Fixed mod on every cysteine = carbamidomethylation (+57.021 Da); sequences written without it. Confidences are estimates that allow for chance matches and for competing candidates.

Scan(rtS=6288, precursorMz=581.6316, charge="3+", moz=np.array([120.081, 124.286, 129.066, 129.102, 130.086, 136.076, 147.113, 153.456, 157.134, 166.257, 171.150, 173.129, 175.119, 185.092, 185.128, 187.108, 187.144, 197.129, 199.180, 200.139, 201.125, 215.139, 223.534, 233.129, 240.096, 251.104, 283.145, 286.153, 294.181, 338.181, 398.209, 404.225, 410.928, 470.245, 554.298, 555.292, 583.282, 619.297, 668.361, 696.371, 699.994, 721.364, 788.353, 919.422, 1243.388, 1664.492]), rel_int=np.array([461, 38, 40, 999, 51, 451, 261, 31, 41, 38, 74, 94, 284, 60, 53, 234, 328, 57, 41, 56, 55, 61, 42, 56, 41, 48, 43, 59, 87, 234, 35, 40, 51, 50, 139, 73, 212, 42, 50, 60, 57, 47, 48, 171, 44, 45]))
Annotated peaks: 147.113 is y1; 294.181 is y2; 554.298 is y4; 919.422 is y7; 286.153 is b2; 583.282 is b5; 696.371 is b6; 470.245 is b8^2+; 129.102 is y1-H2O; 130.086 is y1-NH3; 283.145 is b5-H2O^2+; 404.225 is b7-NH3^2+; 555.292 is a5; 120.081 is F immonium; 136.076 is Y immonium
Top hit: Q(deam)RPAEIKDYSPYFK [fairly confident, 90%]
Theoretical neutral mass: 1741.8675 Da | Precursor mass error: +3.1 ppm | Backbone bonds with an ion: 8 of 13 | From protein: Keratin, type I cytoskeletal 14 (KRT14, P02533) | Protein's organism: Homo sapiens | Order not fixed by the main ion series: Q1-R2, P3-E5, Y9-S10, P11-Y12

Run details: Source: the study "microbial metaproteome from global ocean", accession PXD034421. Derived from Escherichia coli. Sample conditions: material: seawater plankton. Digestion: trypsin. The instrument was Q Exactive.